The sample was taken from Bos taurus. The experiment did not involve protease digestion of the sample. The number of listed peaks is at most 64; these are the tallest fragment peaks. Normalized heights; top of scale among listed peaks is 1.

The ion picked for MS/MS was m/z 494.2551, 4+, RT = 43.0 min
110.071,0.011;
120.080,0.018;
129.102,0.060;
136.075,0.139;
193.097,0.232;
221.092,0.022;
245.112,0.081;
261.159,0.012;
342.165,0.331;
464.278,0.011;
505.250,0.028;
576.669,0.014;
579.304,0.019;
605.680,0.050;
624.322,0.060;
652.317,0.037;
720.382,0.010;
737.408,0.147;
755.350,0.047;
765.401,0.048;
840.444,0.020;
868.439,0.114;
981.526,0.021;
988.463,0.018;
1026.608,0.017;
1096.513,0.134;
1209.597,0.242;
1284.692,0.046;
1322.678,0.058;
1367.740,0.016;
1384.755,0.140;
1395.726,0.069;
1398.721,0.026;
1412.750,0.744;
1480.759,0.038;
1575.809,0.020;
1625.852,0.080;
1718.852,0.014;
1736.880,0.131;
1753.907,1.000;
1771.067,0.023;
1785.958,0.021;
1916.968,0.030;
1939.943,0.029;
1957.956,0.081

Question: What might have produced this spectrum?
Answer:
1) GYQRFLLYNRSPHPPE (confidence 99%)

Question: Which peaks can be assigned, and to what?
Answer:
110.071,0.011 imm(H);
120.080,0.018 imm(F);
129.102,0.060 ?;
136.075,0.139 imm(Y);
193.097,0.232 a2;
221.092,0.022 b2;
245.112,0.081 y2;
261.159,0.012 internal FL;
342.165,0.331 y3;
464.278,0.011 ?;
505.250,0.028 b4;
576.669,0.014 ?;
579.304,0.019 ?;
605.680,0.050 ?;
624.322,0.060 a5;
652.317,0.037 b5;
720.382,0.010 ?;
737.408,0.147 a6;
755.350,0.047 ?;
765.401,0.048 b6;
840.444,0.020 ?;
868.439,0.114 ?;
981.526,0.021 ?;
988.463,0.018 ?;
1026.608,0.017 ?;
1096.513,0.134 y9;
1209.597,0.242 y10;
1284.692,0.046 ?;
1322.678,0.058 y11;
1367.740,0.016 ?;
1384.755,0.140 ?;
1395.726,0.069 ?;
1398.721,0.026 b11;
1412.750,0.744 ?;
1480.759,0.038 ?;
1575.809,0.020 ?;
1625.852,0.080 y13;
1718.852,0.014 ?;
1736.880,0.131 y14-NH3;
1753.907,1.000 y14;
1771.067,0.023 ?;
1785.958,0.021 ?;
1916.968,0.030 y15;
1939.943,0.029 ?;
1957.956,0.081 ?

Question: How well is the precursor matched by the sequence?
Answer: Theory gives m/z 494.2550; the error is then +0.3 ppm.

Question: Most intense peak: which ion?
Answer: m/z 1753.907, ion y14, the last 14 residues (QRFLLYNRSPHPPE), charge 1+.

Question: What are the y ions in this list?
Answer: y2, y3, y9, y10, y11, y13, y14 and y15.